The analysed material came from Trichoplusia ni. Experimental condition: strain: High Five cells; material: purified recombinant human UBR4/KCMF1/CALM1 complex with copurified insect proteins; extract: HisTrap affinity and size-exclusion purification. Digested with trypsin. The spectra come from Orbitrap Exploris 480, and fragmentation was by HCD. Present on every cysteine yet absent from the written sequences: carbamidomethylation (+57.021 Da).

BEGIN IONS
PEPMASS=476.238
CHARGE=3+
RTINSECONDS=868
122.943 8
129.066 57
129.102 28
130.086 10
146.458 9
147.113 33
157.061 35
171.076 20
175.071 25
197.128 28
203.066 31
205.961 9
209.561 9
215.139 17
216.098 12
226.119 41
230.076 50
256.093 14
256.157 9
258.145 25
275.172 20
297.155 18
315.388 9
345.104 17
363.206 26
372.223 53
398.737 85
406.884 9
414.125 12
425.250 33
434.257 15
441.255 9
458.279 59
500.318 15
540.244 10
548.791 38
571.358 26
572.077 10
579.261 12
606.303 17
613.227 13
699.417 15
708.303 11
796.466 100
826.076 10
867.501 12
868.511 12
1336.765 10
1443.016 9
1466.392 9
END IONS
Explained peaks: 147.113 = y1 +K; 275.172 = y2 +Q; 372.223 = y3 +P; 500.318 = y4 +K; 571.358 = y5 +A; 699.417 = y6 +Q; 796.466 = y7 +P; 398.737 = y7^2+; 867.501 = y8 +A; 434.257 = y8^2+; 548.791 = y11^2+ +GGD; 606.303 = y12^2+ +D; 129.066 = b2 +GA; 216.098 = b3 +S; 129.102 = y1-H2O; 130.086 = y1-NH3; 258.145 = y2-NH3; 613.227 = b8-H2O; 175.071 = int. SD-CO; 203.066 = int. SD; 226.119 = int. PQ; 230.076 = int. DGG; 297.155 = int. APQ; 345.104 = int. DGGD; 425.250 = int. PQAK; 868.511 = y8 iso1
Best candidate: GASDGGDAPQAKPQK
Confidence in the match: probable
Other possibilities: none close
Mods: none
Monoisotopic mass: 1425.6848 Da
Bond coverage: 11 of 14
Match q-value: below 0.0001
Taxon: Trichoplusia ni
Neutral mass: 1425.692 Da